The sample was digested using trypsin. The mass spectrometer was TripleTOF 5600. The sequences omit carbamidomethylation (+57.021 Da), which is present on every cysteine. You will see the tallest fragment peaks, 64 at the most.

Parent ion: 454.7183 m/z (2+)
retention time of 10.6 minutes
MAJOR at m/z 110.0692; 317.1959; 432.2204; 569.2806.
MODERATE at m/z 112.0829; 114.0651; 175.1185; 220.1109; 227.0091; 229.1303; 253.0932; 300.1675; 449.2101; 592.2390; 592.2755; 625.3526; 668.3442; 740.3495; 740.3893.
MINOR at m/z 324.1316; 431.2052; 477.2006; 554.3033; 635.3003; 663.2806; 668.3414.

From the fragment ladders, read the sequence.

Converting the precursor at m/z 454.7183 (2+) to neutral mass gives 907.422 Da.

Reading from the C-terminal end, the y series starts at water plus a proton (19.018):
y1 175.1185: +156.1007 = R
y3 317.1959: +142.0774 = possibly A + A
y4 432.2204: +115.0245 = D
y5 569.2806: +137.0602 = H
y6 668.3442: +99.0636 = V
End of the y ladder to MH+: 240.09 = an unread stretch

b series, N-terminal residue first, counted from a proton (1.007):
b ion 477.2006: +476.1933 = an unread stretch
b ion 592.2390: +115.0384 = D
b ion 663.2806: +71.0416 = A
Subtracting water and the last b ion from MH+: 227.14 = tentatively A + R, or L/I + N, or Q + V, order unknown

Given the precursor mass, the b ion at 663.2806 and the y ion at 175.1185 break bonds that are 71.04 apart: A

These steps get as far as [240.09 Da]VHDAAR, leaving the gaps open.

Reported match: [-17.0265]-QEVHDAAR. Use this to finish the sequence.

240.09 = [-17.0265]-QE (calculated 240.075)
Peptide mass: 907.415 Da (calculated).

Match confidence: 0.90
Annotation:
110.07: immonium H
175.12: y(1)
229.13: y(2)-17
253.09: internal HD
300.17: y(3)-17
317.20: y(3)
324.13: internal HDA
432.22: y(4)
477.20: b(4)
569.28: y(5)
592.24: b(5)
663.28: b(6)
668.34: y(6)